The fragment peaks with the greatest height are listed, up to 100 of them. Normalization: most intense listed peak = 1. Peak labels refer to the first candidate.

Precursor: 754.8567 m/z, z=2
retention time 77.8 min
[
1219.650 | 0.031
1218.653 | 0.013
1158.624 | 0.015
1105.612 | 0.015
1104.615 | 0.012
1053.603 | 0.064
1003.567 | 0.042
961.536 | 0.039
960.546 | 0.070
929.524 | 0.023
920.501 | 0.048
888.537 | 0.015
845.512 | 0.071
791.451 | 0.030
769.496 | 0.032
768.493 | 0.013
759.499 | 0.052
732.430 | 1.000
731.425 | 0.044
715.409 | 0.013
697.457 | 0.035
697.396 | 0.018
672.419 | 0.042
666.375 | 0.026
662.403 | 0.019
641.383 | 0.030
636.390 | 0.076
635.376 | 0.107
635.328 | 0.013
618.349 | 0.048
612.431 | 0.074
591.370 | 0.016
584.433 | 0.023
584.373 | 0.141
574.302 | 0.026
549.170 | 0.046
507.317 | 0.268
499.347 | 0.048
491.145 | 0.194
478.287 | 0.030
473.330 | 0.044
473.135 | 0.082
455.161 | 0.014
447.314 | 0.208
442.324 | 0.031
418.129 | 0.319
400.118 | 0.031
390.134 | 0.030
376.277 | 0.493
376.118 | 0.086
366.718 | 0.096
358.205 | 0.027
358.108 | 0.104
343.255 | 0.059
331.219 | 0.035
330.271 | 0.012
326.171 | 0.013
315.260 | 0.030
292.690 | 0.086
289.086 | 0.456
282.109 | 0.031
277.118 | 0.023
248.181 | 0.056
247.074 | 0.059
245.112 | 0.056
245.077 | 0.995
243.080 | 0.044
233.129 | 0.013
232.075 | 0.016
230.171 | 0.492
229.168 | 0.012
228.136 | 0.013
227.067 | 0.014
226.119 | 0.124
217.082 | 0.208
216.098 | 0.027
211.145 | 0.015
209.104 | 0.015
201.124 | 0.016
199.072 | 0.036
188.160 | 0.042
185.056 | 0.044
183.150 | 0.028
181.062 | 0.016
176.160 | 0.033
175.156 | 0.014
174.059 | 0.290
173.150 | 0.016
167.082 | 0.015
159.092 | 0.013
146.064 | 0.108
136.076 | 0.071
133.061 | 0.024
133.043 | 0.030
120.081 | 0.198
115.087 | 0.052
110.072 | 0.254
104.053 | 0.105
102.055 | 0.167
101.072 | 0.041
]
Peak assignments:
101.072,immonium Q
102.055,immonium E
104.053,immonium M
146.064,a1
174.059,b1
230.171,whole tag
289.086,b2
326.171,internal DLP
358.108,internal DEM-H2O
376.118,internal DEM
376.277,y1
390.134,a3
400.118,b3-H2O
418.129,b3
491.145,internal DEMD
507.317,y2
549.170,b4
618.349,y3-NH3
635.376,y3
715.409,y4-NH3
732.430,y4
845.512,y5
960.546,y6
Assignment: (ac)-MDEMDLPQMK(tmt)
Assignment confidence: very strong
Theoretical neutral mass: 1507.6924 Da
Bond coverage: 9 of 9
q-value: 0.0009
Measured neutral mass: 1507.699 Da
Order not shown by the fragments: none
Another precursor seems to contribute: (tmt)-TFLAEEVRPLLEPYK(tmt)/3 at m/z 755.11, with b2 478.287, b3 591.370, y3 636.390, b5 791.451, b6 920.501

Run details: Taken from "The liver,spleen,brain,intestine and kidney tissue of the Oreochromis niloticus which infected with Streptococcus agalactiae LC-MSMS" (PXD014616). The origin of the sample is Oreochromis niloticus niloticus. Experimental condition: fraction: 5. The protease used was trypsin. MS/MS on Q Exactive, fragmentation by HCD.